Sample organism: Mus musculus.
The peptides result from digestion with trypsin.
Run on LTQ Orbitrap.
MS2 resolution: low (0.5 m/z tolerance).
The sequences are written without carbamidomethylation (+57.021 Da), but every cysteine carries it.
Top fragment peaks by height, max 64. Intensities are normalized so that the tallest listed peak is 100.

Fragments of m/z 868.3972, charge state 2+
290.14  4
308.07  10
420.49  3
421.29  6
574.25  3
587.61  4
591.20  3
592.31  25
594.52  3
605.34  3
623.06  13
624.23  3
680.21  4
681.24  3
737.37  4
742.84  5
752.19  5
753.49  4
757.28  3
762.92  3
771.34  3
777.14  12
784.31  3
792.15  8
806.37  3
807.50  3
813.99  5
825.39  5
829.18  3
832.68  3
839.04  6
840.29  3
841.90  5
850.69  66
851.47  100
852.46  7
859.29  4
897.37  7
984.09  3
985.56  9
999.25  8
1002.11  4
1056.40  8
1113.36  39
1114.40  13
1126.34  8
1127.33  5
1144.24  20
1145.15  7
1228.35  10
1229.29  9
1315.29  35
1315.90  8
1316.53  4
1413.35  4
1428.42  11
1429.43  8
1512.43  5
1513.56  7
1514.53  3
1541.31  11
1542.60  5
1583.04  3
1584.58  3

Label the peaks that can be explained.
290.14 [b3-H2O+], 308.07 [b3+], 574.25 [y6-H2O+], 592.31 [y6+], 605.34 [b6-H2O+], 623.06 [b6+], 624.23 [b6+ isotope], 680.21 [b7+], 737.37 [b8+], 752.19 [y7+], 771.34 [y15++], 859.29 [precursor-H2O++], 897.37 [b9+], 984.09 [b10+], 999.25 [y9+], 1056.40 [y10+], 1113.36 [y11+], 1114.40 [y11+ isotope], 1126.34 [b11-H2O+], 1127.33 [b11-H2O+ isotope], 1144.24 [b11+], 1145.15 [b11+ isotope], 1228.35 [y12+], 1229.29 [y12+ isotope], 1315.29 [y13+], 1413.35 [b14+], 1428.42 [y14+], 1429.43 [y14+ isotope], 1512.43 [b15+], 1541.31 [y15+]

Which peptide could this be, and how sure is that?
- GHIISDGGCSCPGDVAK(+6) (confidence 99%)

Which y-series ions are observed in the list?
y6, y7, y9, y10, y11, y12, y13, y14 and y15.

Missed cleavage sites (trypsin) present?
There are none.

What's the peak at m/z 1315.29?
m/z 1315.29 is identified as y13+, representing the last 13 residues (SDGGCSCPGDVAK), charge 1+.